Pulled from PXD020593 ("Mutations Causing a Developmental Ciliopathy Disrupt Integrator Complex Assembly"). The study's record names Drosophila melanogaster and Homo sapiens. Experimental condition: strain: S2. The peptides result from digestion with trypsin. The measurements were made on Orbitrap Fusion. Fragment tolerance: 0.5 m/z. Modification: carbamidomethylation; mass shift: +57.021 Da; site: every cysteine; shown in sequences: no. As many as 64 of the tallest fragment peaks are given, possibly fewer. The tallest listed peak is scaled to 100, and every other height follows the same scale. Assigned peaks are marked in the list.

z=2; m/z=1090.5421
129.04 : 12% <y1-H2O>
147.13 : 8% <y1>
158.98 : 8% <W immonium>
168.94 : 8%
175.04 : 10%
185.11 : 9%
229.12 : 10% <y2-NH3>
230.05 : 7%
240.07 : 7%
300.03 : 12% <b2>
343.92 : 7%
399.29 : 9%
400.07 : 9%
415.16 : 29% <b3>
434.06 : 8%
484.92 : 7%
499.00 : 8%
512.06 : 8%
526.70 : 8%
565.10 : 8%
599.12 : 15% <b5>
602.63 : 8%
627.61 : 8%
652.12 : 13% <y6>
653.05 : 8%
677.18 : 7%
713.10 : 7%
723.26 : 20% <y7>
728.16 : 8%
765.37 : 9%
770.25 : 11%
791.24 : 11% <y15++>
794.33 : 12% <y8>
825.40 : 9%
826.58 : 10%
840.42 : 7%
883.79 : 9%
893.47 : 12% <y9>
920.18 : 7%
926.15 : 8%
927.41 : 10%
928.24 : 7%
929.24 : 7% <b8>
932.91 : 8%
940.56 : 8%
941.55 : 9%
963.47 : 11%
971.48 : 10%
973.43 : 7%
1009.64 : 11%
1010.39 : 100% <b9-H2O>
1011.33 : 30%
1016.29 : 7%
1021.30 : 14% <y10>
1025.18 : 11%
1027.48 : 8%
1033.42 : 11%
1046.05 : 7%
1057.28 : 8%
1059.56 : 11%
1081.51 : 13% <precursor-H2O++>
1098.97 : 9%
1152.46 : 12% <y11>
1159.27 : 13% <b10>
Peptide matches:
  LWDLASDQVMQVAAHDGPVK (0.99)
Elemental formula: C96H150N26O30S; Monoisotopic mass: 2179.0732 Da; Share of listed intensity explained: 44%; Backbone bonds with an ion: 11 of 19; Stretches of unproven order: L1-W2, L4-A5, S6-Q8, H15-V19